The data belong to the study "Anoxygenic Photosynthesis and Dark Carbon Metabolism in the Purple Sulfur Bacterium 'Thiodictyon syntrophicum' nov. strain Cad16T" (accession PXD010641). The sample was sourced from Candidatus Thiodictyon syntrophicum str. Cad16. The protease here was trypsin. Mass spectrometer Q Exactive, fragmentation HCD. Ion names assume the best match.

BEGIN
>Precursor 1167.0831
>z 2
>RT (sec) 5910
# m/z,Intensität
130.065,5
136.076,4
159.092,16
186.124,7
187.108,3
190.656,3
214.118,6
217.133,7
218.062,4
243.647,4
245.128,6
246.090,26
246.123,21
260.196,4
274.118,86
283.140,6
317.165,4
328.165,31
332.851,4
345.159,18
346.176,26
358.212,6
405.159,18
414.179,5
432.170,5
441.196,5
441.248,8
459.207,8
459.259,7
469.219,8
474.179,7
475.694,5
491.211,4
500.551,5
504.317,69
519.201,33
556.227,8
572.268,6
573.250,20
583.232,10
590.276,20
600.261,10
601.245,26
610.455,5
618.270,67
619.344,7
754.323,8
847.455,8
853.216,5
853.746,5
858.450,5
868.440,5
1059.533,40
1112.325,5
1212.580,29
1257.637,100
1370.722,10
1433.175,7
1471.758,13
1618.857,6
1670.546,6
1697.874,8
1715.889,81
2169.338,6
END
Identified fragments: [(260.196, "y2 +LK"), (504.317, "y4 +PF"), (619.344, "y5 +D"), (847.455, "y7 +LD"), (1059.533, "y9 +PD"), (1257.637, "y11 +PT"), (1370.722, "y12 +L"), (1471.758, "y13 +T"), (1715.889, "y15 +PF"), (858.450, "y15^2"), (274.118, "b2 +SW"), (405.159, "b3 +M"), (519.201, "b4 +N"), (618.270, "b5 +V"), (1697.874, "y15-H2O"), (600.261, "b5-H2O"), (601.245, "b5-NH3"), (246.123, "a2"), (590.276, "a5"), (186.124, "internal-NV-CO"), (214.118, "internal-NV"), (217.133, "internal-PF-CO"), (245.128, "internal-PF"), (246.090, "internal-MN"), (328.165, "internal-PFT-H2O"), (345.159, "internal-MNV"), (346.176, "internal-PFT"), (358.212, "internal-PFL"), (432.170, "internal-WMN"), (441.196, "internal-PDLD"), (459.259, "internal-PFTL"), (556.227, "internal-PDLDD"), (159.092, "immonium W")]
Candidate sequences:
1. SWMNVPFTLPTPDLDDPFLK | 99%
PTMs: none
Calculated monoisotopic mass: 2332.1450 Da
Precursor error: +2.9 ppm
Bond coverage: 12 of 19
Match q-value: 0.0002
Measured neutral mass: 2332.152 Da